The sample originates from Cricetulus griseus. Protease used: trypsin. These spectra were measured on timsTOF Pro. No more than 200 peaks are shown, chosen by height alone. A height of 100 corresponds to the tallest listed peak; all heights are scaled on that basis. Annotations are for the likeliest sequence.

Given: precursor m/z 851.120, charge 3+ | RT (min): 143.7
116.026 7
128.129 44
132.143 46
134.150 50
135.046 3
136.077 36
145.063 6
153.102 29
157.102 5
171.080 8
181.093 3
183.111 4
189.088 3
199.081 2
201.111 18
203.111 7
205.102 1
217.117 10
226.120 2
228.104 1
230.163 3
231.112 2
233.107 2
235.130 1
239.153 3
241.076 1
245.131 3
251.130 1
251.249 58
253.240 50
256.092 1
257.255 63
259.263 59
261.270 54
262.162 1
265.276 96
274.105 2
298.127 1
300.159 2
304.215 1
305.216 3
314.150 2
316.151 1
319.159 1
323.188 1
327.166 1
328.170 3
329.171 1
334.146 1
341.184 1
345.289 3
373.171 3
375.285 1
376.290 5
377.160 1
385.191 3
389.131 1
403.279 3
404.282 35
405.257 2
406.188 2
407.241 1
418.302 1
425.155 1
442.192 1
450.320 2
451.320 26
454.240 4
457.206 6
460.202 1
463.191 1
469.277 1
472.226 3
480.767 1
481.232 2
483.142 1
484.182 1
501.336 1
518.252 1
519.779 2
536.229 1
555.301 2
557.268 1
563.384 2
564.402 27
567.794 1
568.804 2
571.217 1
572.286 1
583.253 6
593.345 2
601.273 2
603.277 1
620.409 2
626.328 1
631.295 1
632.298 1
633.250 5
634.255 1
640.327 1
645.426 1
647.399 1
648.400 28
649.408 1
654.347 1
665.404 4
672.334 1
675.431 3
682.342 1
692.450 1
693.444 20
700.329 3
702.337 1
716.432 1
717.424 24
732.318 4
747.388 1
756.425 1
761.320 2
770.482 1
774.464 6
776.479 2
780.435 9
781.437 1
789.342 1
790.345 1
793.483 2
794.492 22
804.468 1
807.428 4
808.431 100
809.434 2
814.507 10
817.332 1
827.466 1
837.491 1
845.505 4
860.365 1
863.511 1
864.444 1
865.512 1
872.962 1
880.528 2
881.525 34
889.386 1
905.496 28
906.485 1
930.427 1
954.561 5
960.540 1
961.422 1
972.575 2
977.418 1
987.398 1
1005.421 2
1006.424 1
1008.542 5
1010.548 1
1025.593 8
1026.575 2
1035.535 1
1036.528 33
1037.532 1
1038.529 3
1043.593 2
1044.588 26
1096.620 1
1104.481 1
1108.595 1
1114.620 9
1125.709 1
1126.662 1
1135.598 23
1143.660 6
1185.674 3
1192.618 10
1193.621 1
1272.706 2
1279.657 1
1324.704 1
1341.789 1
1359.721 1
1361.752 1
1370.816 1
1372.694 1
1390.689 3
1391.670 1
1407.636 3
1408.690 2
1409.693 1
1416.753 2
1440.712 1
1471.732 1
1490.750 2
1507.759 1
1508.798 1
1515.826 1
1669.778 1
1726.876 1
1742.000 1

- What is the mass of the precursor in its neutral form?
  Neutral mass = 3 × (m/z − 1.00728) = 2550.338 Da.

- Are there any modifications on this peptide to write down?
  Yes. On the peptide: a TMTpro tag on the N-terminus, carbamidomethylation on C4 and a TMTpro tag on K17.

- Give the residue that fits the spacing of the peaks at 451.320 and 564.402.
  Gap of 113.082 observed, consistent with residue mass 113.084 for leucine or isoleucine (L/I).

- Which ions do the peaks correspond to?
  m/z 128.13: reporter ion
m/z 132.14: reporter ion
m/z 134.15: reporter ion
m/z 136.08: Y immonium
m/z 189.09: internal ST
m/z 256.09: internal GSE-H2O
m/z 274.11: internal GSE
m/z 305.22: intact tag
m/z 316.15: internal SEV
m/z 328.17: internal PMV
m/z 329.17: internal PMV+i
m/z 373.17: internal VGSE
m/z 376.29: a1
m/z 385.19: internal PMVG
m/z 389.13: internal C(cam)PM
m/z 404.28: b1
m/z 451.32: y1
m/z 501.34: b2
m/z 564.40: y2
m/z 620.41: a3
m/z 633.25: internal PFC(cam)PM
m/z 634.26: internal PFC(cam)PM+i
m/z 648.40: b3
m/z 649.41: b3+i
m/z 675.43: y3-H2O
m/z 693.44: y3
m/z 732.32: internal PFC(cam)PMV
m/z 776.48: y4-H2O
m/z 780.44: a4
m/z 781.44: a4+i
m/z 794.49: y4
m/z 808.43: b4
m/z 809.43: b4+i
m/z 863.51: y5-H2O
m/z 881.53: y5
m/z 905.50: b5
m/z 1026.58: y6-H2O
m/z 1036.53: b6
m/z 1037.53: b6+i
m/z 1044.59: y6
m/z 1135.60: b7
m/z 1143.66: y7
m/z 1192.62: b8
m/z 1193.62: b8+i
m/z 1272.71: y8
m/z 1279.66: b9
m/z 1359.72: y9
m/z 1390.69: b10-H2O
m/z 1408.69: b10
m/z 1409.69: b10+i
m/z 1416.75: y10
m/z 1507.76: b11
m/z 1515.83: y11
m/z 1726.88: y13-NH3

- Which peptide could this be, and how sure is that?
    (tmtpro)-VPFC(cam)PMVGSEVYSTEIK(tmtpro) (prob. 99%)

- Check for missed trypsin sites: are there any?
  Zero.

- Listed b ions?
  b1, b2, b3, b4, b5, b6, b7, b8, b9, b10 and b11.

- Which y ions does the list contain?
  y1, y2, y3, y4, y5, y6, y7, y8, y9, y10 and y11.

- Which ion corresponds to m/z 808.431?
  At m/z 808.431 the ion is b4, which denotes the first 4 residues (VPFC), charge 1+.